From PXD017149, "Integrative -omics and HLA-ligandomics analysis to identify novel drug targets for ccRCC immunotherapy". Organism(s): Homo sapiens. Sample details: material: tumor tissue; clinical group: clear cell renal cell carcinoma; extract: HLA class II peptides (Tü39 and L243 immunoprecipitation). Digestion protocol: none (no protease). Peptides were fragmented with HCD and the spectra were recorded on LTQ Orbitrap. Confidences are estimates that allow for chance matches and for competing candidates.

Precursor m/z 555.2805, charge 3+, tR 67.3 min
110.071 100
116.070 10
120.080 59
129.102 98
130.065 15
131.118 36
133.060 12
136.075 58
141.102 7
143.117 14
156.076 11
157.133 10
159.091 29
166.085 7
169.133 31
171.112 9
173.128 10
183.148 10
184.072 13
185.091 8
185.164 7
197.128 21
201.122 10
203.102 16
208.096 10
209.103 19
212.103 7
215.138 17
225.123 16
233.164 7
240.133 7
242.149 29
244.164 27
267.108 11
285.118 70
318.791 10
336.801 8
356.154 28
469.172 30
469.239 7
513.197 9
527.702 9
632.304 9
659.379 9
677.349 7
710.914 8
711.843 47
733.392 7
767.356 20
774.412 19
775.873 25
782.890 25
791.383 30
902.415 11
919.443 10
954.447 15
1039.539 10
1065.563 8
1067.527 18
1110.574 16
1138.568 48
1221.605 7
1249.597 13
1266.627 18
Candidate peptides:
1) LQAVRMFADYLAHE, probability 90%
Modifications: none; Explained intensity: 37%; Backbone bonds with an ion: 6 of 13; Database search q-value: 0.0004; Organism: Homo sapiens
Peaks accounted for: {"Imm-H": 110.07, "y2": 285.12, "Imm-F": 120.08, "Imm-Y": 136.08, "y12 2+": 711.84, "b2": 242.15, "y3": 356.15, "y13 2+": 775.87, "y13-NH3 2+": 767.36, "b2-NH3": 225.12, "y2-H2O": 267.11, "y5": 632.30, "y4": 469.24}